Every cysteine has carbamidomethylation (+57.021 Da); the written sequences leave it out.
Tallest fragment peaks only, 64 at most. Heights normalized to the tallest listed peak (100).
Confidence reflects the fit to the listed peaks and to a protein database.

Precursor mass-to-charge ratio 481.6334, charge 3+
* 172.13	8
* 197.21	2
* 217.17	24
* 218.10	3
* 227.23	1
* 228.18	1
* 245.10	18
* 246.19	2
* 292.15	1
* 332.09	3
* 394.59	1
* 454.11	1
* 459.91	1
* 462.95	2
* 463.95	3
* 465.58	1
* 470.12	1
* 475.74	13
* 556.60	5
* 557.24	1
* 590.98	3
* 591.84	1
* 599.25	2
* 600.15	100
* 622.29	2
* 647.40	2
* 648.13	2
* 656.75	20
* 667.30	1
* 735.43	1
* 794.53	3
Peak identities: 794.53 (y7); 556.60 (y10^2); 600.15 (y11^2); 656.75 (y12^2); 245.10 (b2); 332.09 (b3); 590.98 (y11-18^2); 217.17 (a2); 475.74 (precursor-18^3)
Rank 1: MLSGFIPLK[+6.0201]PTVK[+6.0201] [favoured, 80%]
Precursor neutral mass: 1441.878 Da

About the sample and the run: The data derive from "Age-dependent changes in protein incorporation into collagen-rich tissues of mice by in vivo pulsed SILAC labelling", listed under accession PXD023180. This one is from Mus musculus. The sample: treatment: pulsed SILAC heavy lysine diet. The protease here was trypsin. Which fragmentation method? CID. The fragment scans are low resolution (about ±0.5 m/z).